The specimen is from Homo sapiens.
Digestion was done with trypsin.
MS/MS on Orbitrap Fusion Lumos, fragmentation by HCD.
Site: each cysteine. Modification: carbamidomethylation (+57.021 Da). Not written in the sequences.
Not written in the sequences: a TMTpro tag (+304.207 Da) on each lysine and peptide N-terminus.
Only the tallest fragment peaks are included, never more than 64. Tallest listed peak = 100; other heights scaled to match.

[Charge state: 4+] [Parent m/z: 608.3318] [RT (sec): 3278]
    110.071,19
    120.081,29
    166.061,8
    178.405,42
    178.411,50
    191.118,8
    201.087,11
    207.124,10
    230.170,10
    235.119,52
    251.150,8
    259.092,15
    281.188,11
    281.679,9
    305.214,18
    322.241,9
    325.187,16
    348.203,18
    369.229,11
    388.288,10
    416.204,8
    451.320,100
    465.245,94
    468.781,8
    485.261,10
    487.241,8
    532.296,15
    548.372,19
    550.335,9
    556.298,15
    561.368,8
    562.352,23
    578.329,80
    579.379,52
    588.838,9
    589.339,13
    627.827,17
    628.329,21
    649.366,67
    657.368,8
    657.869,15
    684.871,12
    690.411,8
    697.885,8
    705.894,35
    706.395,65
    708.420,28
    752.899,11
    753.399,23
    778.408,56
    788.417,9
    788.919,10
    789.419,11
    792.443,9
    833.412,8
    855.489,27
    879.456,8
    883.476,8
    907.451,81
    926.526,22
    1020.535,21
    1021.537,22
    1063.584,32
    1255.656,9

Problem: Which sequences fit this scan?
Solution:
1) CLAEELPHIHAFEQK [0.99]

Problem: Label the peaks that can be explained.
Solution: y1+ at 451.320; y2+ at 579.379; y3+ at 708.420; y4+ at 855.489; y5+ at 926.526; y6+ at 1063.584; y6++ at 532.296; y7++ at 588.838; y8++ at 657.368; y9++ at 705.894; b1+ at 465.245; b2+ at 578.329; b3+ at 649.366; b4+ at 778.408; b5+ at 907.451; b6+ at 1020.535; b8++ at 627.827; b10++ at 752.899; b11++ at 788.417; y2-H2O+ at 561.368; y2-NH3+ at 562.352; y2-NH3++ at 281.679; y3-H2O+ at 690.411; a2+ at 550.335; a5+ at 879.456; int(AE) at 201.087; int(PH-CO) at 207.124; int(PH) at 235.119; int(HI) at 251.150; int(EE) at 259.092; int(LPH) at 348.203; int(PHIH) at 485.261; int(PHIHA) at 556.298; Imm-H at 110.071; Imm-F at 120.081; whole tag at 305.214; y7++ isotope at 589.339; b8++ isotope at 628.329; b11++ isotope at 788.919; b11++ 2nd isotope at 789.419; b6+ isotope at 1021.537

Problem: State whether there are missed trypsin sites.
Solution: No.

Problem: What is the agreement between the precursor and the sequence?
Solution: Calculated m/z: 608.3328; error: -1.7 ppm.

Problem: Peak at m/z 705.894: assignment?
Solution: The peak at m/z 705.894 is assigned to y9++, which represents the last 9 residues (PHIHAFEQK), charge 2+.